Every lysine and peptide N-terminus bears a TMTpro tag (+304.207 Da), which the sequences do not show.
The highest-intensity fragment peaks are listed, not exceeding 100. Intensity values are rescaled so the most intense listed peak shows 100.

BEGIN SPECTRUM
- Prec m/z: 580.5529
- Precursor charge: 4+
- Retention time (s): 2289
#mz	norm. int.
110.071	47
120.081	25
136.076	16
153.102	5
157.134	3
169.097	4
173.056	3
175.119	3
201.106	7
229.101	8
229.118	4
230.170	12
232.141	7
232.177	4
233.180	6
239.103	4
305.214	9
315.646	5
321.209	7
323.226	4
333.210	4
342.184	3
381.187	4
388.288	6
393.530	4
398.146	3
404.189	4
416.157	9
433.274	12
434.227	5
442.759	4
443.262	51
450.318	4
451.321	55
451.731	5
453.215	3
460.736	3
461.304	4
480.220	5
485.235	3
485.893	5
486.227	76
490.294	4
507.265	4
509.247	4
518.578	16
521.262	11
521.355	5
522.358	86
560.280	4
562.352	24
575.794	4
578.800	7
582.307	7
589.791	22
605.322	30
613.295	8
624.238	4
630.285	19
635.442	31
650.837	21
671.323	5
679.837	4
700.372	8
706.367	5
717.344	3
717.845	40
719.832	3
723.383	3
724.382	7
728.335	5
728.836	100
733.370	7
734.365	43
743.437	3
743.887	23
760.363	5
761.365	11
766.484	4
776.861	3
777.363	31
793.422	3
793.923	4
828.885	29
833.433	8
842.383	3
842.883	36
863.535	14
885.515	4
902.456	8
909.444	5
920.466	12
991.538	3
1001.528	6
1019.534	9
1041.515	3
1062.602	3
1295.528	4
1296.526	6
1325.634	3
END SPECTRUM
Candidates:
#1 QGDEVSVHYDPMIAK + a sodium ion in place of a proton (+21.982 Da) (site open) 0.90
Neutral mass: 2318.182 Da
Fragment assignments: 110.07: immonium H; 136.08: immonium Y; 173.06: int. GD; 201.11: int. PM-CO; 229.10: int. PM; 229.12: int. EV; 305.21: intact tag; 342.18: int. PMI; 433.27: b(1); 434.23: y(8) 3+; 451.32: y(1); 490.29: b(2); 522.36: y(2); 578.80: b(8) 2+; 582.31: y(7) 2+; 605.32: b(3); 635.44: y(3); 650.84: y(8) 2+; 700.37: y(9) 2+; 706.37: a(4); 717.34: b(4)-NH3; 719.83: b(10)-H2O 2+; 728.84: b(10) 2+; 734.37: b(4); 743.89: y(10) 2+; 766.48: y(4); 777.36: b(11) 2+; 793.42: y(11) 2+; 793.92: y(11) 2+ isotope; 833.43: b(5); 842.88: b(12) 2+; 863.54: y(5); 902.46: b(6)-H2O; 920.47: b(6); 991.54: a(7); 1001.53: b(7)-H2O; 1019.53: b(7)

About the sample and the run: This one is from Mus musculus. Sample conditions: extract: streptavidin-enriched biotinylated proteins; fraction: fraction 3. The enzyme used for digestion was trypsin. The technique used to fragment the peptides was HCD.